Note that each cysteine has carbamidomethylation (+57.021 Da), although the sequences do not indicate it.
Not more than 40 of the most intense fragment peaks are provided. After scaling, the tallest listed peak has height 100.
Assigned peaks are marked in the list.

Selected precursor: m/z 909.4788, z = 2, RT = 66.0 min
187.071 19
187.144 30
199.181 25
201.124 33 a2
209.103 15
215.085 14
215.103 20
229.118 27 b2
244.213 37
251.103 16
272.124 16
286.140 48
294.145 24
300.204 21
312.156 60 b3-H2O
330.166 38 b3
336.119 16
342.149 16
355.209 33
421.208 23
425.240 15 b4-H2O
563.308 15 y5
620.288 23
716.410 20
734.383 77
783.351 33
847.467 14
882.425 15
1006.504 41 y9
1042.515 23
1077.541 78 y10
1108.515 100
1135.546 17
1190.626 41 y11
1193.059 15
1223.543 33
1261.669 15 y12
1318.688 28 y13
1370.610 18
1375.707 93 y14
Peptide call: EVTIGGAIASNELTESVK
Reliability: firm
Mods: none; Molecular formula: C77H132N20O30; Mass error: +0.7 ppm; Explained intensity: 39%; Bond coverage: 9 of 17; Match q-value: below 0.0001; Source protein: Acyl-coA synthetase, putative (EHI_131880, C4M5D7); Position in protein: 307-324; Neutral mass: 1816.943 Da; Order not shown by the fragments: E1-V2, S10-L13, T14-K18
Likely also present: IGDYFDPEVYGEETGK/2 at m/z 909.91, with 286.140: b3 | 620.288: y6 | 783.351: y7 | 882.425: y8 | 1108.515: y10 | 1223.543: y11 | 1370.610: y12

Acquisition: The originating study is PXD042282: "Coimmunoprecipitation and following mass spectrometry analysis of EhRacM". Sample source (organism): Entamoeba histolytica HM-1:IMSS. Sample details: strain: HM-1:IMSS; material: trophozoites; genotype: empty vector (pEhEx-HA mock); treatment: DSP crosslinking; medium: BIS medium; extract: anti-HA co-immunoprecipitation eluate. The peptides come from proteins digested with trypsin. Which instrument? Orbitrap Fusion Lumos.